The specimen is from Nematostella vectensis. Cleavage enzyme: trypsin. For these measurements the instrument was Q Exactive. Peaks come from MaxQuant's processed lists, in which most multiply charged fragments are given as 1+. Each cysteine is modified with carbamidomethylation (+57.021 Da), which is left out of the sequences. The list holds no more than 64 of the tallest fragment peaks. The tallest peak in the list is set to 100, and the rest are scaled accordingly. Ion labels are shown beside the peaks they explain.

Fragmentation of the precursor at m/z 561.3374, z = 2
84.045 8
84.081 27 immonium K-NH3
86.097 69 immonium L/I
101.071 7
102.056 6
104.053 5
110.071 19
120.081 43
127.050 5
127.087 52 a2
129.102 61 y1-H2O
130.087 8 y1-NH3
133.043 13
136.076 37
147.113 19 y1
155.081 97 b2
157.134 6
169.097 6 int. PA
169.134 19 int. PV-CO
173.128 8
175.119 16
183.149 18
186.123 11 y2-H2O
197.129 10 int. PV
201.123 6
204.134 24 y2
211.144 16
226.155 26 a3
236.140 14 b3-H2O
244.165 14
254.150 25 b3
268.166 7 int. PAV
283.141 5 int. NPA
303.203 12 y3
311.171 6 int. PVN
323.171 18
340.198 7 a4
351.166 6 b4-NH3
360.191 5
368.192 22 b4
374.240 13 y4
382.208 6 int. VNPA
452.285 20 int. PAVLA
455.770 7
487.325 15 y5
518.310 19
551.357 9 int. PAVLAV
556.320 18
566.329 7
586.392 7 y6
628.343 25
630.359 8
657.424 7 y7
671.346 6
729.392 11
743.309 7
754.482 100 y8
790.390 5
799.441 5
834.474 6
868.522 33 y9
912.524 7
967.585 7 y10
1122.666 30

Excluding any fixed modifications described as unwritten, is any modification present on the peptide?
No modifications to list.

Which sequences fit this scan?
GPVNPAVLAVGK
P(correct): 0.99

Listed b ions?
b2, b3 and b4.

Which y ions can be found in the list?
y1, y2, y3, y4, y5, y6, y7, y8, y9 and y10.

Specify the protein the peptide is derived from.
cAMP-regulated phosphoprotein 19 (NEMVEDRAFT_v1g247595, A7SV53), residues 62 to 73.

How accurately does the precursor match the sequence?
Error -0.2 ppm vs. calculated m/z 561.3375.